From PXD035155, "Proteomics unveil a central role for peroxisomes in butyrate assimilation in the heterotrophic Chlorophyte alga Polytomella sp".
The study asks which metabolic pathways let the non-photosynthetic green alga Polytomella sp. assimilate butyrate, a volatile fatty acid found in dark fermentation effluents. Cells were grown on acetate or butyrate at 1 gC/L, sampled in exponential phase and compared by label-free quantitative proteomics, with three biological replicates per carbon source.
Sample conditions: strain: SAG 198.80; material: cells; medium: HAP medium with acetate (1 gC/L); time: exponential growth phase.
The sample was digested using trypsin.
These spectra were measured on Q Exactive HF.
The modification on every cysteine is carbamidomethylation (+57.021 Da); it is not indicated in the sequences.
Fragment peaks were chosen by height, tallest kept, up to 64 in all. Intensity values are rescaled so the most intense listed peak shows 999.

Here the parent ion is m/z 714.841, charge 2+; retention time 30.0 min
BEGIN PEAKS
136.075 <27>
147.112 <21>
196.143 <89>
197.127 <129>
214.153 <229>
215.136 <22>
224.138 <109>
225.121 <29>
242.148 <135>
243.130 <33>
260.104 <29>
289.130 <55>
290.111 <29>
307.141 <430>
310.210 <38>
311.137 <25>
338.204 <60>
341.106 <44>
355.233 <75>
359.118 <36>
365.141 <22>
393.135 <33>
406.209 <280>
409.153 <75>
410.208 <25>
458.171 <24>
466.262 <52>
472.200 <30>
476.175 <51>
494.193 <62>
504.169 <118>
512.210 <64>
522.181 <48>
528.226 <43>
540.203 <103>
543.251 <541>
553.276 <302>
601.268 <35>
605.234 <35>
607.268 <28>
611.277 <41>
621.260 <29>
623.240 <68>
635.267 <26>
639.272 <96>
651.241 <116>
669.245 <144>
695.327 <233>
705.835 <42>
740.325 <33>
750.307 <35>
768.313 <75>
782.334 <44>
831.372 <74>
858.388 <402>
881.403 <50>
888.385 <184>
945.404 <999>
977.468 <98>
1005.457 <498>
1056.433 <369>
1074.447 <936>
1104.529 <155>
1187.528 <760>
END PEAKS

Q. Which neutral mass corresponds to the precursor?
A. 1427.667 Da, i.e. (m/z − 1.00728) × 2.

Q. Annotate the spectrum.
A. y1 +K at 147.112; y2 +C at 307.141; y3 +V at 406.209; y4 +F at 553.276; y6 +DY at 831.372; y7 +G at 888.385; y8 +G at 945.404; y9 +E at 1074.447; y10 +I at 1187.528; b2 +QL at 242.148; b3 +I at 355.233; y2-H2O at 289.130; y9-H2O at 1056.433; b2-H2O at 224.138; b2-NH3 at 225.121; b3-NH3 at 338.204; b4-H2O at 466.262; b7-H2O at 695.327; b8-H2O at 858.388; b9-H2O at 1005.457; b10-H2O at 1104.529; a2 at 214.153; p-H2O²⁺ at 705.835; int. VC at 260.104; int. YF at 311.137; int. EGGD at 359.118; int. GGDY at 393.135; immonium Y at 136.075

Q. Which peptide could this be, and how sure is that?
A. QLIEGGDYFVCK
Match confidence: 99%

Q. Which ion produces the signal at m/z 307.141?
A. The signal at m/z 307.141 is annotated y2: the last 2 residues (CK), charge 1+.

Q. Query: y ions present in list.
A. y1, y2, y3, y4, y6, y7, y8, y9 and y10.

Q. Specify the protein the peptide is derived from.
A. Uncharacterized protein (PPAR00522_LOCUS13487, A0A6U0WT60, Polytomella parva), residues 128 to 139.